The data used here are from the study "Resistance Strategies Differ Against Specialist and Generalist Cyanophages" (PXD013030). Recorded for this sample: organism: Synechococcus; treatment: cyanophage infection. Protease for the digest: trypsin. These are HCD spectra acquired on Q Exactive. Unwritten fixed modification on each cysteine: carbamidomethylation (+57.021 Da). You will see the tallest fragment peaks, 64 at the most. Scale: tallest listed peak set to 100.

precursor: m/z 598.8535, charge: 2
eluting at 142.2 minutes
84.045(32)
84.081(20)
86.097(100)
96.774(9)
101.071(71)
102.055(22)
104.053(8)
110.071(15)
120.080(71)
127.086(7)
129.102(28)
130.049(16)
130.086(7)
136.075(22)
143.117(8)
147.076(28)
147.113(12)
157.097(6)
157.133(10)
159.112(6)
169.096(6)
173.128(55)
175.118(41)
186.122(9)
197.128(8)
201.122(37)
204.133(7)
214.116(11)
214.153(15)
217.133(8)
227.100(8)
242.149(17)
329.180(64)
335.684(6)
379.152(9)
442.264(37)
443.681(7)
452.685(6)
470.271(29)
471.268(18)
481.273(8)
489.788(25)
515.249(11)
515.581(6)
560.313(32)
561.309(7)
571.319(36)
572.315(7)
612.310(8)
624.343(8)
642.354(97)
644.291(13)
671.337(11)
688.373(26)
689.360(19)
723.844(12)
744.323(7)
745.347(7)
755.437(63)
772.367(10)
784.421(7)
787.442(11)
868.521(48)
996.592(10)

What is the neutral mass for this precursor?
The calculation (m/z − 1.00728) × 2 returns 1195.692 Da.

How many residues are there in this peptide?
It contains 11 residues.

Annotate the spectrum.
84.045	Imm-Q-NH3
86.097	Imm-L/I
101.071	Imm-Q
173.128	a2
175.118	y1
201.122	b2
214.153	internal-LQ-CO
242.149	internal-LQ
329.180	b3
442.264	b4
470.271	y4
489.788	y9-H2O 2+
571.319	y5
624.343	y6-H2O
642.354	y6
755.437	y7
868.521	y8

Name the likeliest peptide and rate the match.
SLQLIATPTPR
How sure: 0.99
Other contenders: none

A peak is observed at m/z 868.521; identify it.
The ion at m/z 868.521 is y8, corresponding to the last 8 residues (LIATPTPR), charge 1+.